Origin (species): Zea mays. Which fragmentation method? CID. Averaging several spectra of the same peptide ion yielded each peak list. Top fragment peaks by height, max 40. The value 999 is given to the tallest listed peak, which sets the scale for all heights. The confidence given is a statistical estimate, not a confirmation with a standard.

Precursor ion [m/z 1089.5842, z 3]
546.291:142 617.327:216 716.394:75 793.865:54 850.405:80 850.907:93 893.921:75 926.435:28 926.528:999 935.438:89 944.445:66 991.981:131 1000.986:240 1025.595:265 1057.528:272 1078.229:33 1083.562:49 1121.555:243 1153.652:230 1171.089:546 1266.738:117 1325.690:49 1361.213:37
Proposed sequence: GGLVHPHTSVEDLDELSTLLQVPLVAGTVNR [probable]
Mods: none
Formula: C143H236N40O47
Theoretical neutral mass: 3265.7307 Da
Explained intensity: 99%
Cleavages seen: 11 of 30
Residues whose order the peaks leave open: G1-E15, P23-L24, G27-R31
Labelled peaks:
926.528 → y9
1171.089 → b22++
1057.528 → b20++
1025.595 → y10
1121.555 → b21++
1000.986 → b19++
1153.652 → y11
617.327 → y6
546.291 → y5
991.981 → b19-H2O++
1266.738 → y12
850.907 → b16++ M+1
935.438 → b18-H2O++
850.405 → b16++
716.394 → y7
893.921 → b17++
944.445 → b18++
793.865 → b15++
1083.562 → precursor-H2O+++
1325.690 → b25++
1361.213 → b26++